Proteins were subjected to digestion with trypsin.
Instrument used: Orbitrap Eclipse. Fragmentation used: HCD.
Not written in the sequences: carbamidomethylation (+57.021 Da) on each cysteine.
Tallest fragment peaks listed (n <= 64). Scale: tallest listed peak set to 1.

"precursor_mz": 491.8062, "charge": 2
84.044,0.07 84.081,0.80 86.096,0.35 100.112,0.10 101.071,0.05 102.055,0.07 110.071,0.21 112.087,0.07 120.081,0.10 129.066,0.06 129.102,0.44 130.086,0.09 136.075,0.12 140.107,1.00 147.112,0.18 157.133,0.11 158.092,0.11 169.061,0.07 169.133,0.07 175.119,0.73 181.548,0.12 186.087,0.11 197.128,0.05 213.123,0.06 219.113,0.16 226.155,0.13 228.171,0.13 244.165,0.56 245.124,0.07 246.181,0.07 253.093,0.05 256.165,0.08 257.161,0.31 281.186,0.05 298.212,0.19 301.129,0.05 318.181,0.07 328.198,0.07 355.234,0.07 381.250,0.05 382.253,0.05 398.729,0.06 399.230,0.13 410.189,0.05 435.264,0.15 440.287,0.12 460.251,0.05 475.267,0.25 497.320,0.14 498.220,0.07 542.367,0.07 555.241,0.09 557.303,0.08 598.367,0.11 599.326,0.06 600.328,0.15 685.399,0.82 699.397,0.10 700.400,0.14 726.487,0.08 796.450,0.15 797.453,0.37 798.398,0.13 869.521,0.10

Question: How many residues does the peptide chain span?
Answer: It contains 8 residues.

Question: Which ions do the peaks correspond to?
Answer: y(1) 147.112, y(2) 244.165, y(4) 497.320, y(5) 598.367, y(6) 685.399, y(7) 869.521, y(7)++ 435.264, b(2) 298.212, y(1)-H2O 129.102, y(1)-NH3 130.086, y(2)-H2O 226.155, b(2)-NH3 281.186, immonium K-NH3 84.081, immonium L/I 86.096, immonium R-NH3 112.087

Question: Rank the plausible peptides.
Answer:
1. LK(prop)STPRPK, probable